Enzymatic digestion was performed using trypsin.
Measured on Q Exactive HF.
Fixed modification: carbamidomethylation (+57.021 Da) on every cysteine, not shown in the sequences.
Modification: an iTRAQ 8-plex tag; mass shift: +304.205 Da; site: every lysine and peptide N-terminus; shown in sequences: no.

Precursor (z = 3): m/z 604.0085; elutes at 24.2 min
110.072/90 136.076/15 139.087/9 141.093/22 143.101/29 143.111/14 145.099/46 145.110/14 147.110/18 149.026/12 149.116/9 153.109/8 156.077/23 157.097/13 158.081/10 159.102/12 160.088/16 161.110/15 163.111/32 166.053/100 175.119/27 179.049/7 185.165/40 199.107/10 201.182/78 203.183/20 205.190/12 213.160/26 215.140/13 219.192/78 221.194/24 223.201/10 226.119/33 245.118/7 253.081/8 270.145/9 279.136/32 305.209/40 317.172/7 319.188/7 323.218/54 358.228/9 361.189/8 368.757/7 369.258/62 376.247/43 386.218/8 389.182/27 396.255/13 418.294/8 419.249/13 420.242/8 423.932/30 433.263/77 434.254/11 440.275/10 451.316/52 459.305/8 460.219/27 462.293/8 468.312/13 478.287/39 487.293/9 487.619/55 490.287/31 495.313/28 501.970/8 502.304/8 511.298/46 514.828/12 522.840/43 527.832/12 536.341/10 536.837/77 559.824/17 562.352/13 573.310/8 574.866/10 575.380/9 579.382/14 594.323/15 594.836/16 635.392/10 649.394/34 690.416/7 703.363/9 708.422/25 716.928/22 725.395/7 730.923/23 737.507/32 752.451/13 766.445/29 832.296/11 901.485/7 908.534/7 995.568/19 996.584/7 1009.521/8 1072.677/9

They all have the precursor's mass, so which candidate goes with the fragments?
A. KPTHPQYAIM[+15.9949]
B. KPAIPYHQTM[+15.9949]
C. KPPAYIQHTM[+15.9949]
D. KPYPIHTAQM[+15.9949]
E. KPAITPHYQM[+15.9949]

A (KPTHPQYAIM[+15.9949]). Matched fragment ions of the b and y series: 10 for A, 4 for B, 3 for C, 3 for D and 3 for E.

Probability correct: 99%
Labelled peaks:
  110.072 imm H
  136.076 imm Y
  166.053 y1+
  215.140 y2-CH4SO+
  279.136 y2+
  305.209 whole tag
  369.258 b1++
  389.182 internal PQY
  459.305 b3-H2O++
  460.219 internal PQYA
  468.312 b3++
  527.832 b4-H2O++
  536.837 b4++
  649.394 b6++
  730.923 b7++
  737.507 b1+
  766.445 b8++
  1072.677 b4+